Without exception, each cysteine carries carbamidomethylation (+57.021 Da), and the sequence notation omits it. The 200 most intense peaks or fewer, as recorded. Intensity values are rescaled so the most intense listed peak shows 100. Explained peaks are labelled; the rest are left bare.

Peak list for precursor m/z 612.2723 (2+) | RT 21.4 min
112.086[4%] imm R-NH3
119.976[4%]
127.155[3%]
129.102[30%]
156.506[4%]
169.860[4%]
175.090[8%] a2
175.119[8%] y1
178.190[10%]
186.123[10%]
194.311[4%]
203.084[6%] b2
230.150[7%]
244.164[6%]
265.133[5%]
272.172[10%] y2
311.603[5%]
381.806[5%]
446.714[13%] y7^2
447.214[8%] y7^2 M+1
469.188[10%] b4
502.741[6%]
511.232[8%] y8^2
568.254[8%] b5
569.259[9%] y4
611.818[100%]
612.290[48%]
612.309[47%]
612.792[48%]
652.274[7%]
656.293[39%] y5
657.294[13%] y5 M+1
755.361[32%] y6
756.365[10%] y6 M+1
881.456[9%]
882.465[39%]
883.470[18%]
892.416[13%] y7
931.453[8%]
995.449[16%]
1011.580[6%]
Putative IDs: {"MAEHVSCHPR": "firm"}
Calculated mass: 1222.5335 Da
Backbone bonds with an ion: 7 of 9
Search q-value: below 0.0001
Source protein: Lysophosphatidic acid receptor 2 (LPAR2, Q9HBW0)
Protein positions: 219-228
Order not shown by the fragments: M1-A2, C7-H8

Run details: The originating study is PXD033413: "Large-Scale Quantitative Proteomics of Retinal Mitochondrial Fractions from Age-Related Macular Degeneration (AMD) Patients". The sample was taken from Homo sapiens. Conditions of this sample: material: retinal pigment epithelium, organelle-enriched fraction; clinical group: early AMD (Minnesota Grading System stage 2). The proteins had been digested by trypsin. Instrument: Orbitrap Fusion Lumos.